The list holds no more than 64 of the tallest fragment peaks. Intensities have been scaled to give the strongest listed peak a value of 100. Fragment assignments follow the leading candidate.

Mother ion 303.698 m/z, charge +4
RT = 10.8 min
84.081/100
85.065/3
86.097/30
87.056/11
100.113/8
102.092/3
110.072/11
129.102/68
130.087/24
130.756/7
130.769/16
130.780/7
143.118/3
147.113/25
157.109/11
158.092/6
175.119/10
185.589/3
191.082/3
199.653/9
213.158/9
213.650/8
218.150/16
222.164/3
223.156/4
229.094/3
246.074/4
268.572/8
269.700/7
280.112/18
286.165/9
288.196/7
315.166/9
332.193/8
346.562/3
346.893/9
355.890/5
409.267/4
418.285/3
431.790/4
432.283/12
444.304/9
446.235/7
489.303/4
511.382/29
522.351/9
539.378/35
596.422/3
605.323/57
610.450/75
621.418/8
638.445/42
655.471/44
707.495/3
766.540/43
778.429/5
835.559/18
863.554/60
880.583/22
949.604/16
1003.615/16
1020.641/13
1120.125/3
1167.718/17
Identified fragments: 84.081 -> imm. K-NH3 | 86.097 -> imm. L/I | 87.056 -> imm. N | 129.102 -> y1-H2O | 130.087 -> y1-NH3 | 147.113 -> y1 | 157.109 -> b2++ | 213.650 -> b3++ | 218.150 -> y2 | 315.166 -> y3-NH3 | 332.193 -> y3 | 355.890 -> b9+++ | 409.267 -> b3-NH3 | 431.790 -> b7-H2O++ | 432.283 -> b7-NH3++ | 446.235 -> y4 | 489.303 -> b8-NH3++ | 511.382 -> a4 | 522.351 -> b4-NH3 | 539.378 -> b4 | 610.450 -> a5 | 621.418 -> b5-NH3 | 638.445 -> b5 | 766.540 -> b6 | 863.554 -> b7-NH3 | 880.583 -> b7
Best candidate: RRIIVKNNAK
Posterior probability: 0.99
Competing matches: none
Modifications: none | Molecular formula: C52H98N20O13 | Monoisotopic mass: 1210.7622 Da | Explained intensity: 64% | Backbone bonds with an ion: 8 of 9 | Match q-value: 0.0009 | Precursor neutral mass: 1210.763 Da

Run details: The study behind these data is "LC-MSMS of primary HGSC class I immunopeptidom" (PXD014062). Species: Homo sapiens. Experimental condition: material: ovarian tumor tissue; clinical group: high-grade serous ovarian carcinoma; extract: MHC class I immunoprecipitated peptides (W6/32). Undigested sample; no protease applied. Recorded on Q Exactive HF.